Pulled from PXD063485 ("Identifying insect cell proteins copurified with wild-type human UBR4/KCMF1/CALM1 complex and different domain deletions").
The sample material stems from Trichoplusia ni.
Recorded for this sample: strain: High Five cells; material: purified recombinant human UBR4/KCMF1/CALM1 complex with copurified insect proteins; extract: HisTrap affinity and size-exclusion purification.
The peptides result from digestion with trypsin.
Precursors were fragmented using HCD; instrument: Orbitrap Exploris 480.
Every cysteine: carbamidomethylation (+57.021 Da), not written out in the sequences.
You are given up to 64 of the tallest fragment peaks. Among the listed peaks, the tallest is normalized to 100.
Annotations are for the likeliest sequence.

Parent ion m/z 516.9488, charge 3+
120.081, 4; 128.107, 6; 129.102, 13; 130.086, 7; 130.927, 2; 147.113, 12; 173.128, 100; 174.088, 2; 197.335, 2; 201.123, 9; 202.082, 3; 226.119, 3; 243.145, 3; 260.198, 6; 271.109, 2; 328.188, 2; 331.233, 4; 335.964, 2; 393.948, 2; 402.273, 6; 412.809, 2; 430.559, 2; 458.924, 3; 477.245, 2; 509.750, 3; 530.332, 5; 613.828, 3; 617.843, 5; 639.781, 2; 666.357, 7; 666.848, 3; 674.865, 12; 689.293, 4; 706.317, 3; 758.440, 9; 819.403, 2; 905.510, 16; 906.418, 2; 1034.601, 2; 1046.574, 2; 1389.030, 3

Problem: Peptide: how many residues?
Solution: Residue count: 14.

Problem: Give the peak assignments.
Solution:
m/z 147.113: y1 +K
m/z 260.198: y2 +I
m/z 331.233: y3 +A
m/z 402.273: y4 +A
m/z 530.332: y5 +Q
m/z 758.440: y7 +DI
m/z 905.510: y8 +F
m/z 617.843: y11^2 +SNK
m/z 674.865: y12^2 +N
m/z 201.123: b2 +SI
m/z 129.102: y1-18
m/z 130.086: y1-17
m/z 666.357: y12-17^2
m/z 173.128: a2
m/z 174.088: internal NS-28
m/z 202.082: internal NS
m/z 243.145: internal NK
m/z 477.245: internal SNKF
m/z 120.081: imm F

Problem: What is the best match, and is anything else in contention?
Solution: SINSNKFDIQAAIK 99%

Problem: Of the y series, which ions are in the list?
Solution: y1, y2, y3, y4, y5, y7, y8, y11 and y12.